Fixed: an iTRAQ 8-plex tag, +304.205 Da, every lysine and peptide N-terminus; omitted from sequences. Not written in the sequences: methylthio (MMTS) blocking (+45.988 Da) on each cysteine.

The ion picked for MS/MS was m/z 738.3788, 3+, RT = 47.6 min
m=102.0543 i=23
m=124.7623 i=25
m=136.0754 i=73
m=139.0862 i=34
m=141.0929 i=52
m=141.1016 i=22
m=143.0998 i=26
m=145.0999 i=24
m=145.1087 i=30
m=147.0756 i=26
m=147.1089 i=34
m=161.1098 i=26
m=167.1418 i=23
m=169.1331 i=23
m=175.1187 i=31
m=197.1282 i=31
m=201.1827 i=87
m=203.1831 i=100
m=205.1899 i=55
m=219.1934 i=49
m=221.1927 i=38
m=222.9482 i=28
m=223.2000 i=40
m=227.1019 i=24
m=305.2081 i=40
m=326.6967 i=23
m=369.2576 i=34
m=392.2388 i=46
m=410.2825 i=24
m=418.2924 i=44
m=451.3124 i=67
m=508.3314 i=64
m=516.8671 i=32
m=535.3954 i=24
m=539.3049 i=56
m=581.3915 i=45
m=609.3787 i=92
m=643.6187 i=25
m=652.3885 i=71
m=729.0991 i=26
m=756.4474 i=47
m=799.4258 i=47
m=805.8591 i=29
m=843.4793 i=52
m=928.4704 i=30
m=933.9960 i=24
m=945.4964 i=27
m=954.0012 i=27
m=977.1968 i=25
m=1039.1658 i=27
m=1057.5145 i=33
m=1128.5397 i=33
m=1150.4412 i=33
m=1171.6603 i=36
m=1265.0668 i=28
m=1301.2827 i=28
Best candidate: SFLM[+15.9949]EEAGGQSFTGK, probability 99%
Monoisotopic mass: 2212.1295 Da
Precursor mass error: -6.8 ppm
Backbone bonds with an ion: 12 of 14
Residues whose order the peaks leave open: G8-Q10
Assignments: 451.3124 [y1 +K] | 508.3314 [y2 +G] | 609.3787 [y3 +T] | 756.4474 [y4 +F] | 843.4793 [y5 +S] | 392.2388 [b1 +S] | 539.3049 [b2 +F] | 652.3885 [b3 +L] | 799.4258 [b4 +M[+15.9949]] | 928.4704 [b5 +E] | 1057.5145 [b6 +E] | 1128.5397 [b7 +A] | 102.0543 [E immonium] | 305.2081 [cleaved tag]

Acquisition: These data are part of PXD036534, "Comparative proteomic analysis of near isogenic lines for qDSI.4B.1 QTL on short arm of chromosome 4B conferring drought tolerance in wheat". The sample comes from Triticum aestivum. Experimental condition: strain: near-isogenic line pair qDSI.4B.1-8; material: flag leaf; time: 7 days after anthesis; fraction: 8. The proteins underwent trypsin digestion. Which instrument? Q Exactive HF.